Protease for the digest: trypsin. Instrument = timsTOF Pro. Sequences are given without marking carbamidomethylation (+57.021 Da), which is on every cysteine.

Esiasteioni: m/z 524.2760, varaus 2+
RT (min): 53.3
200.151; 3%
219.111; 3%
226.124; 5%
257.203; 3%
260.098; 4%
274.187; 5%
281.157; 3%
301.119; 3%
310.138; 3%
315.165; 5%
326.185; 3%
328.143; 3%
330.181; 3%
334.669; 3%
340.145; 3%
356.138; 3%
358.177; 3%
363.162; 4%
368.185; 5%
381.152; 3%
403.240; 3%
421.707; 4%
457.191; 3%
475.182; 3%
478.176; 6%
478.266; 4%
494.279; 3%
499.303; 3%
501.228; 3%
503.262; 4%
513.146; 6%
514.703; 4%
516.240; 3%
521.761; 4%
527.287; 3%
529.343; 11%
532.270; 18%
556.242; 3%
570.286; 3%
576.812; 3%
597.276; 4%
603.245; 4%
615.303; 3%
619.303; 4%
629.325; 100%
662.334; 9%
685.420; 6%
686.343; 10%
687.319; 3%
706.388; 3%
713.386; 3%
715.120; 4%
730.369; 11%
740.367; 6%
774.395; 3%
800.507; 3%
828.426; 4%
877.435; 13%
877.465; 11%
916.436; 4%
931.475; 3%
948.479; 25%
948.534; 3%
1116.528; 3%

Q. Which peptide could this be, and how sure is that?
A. VAFTPEEVR - 99%

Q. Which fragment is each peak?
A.
ion	m/z
y_5	629.325
y_8	948.479
y_4	532.270
y_7	877.435
y_6	730.369
y_5(2+)	315.165
y_2	274.187
int TPEE	457.191
int AF	219.111

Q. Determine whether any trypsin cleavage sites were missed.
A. No.

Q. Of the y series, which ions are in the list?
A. y2, y4, y5, y6, y7 and y8.

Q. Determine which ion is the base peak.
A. The ion at m/z 629.325 is y_5, corresponding to the last 5 residues (PEEVR), charge 1+.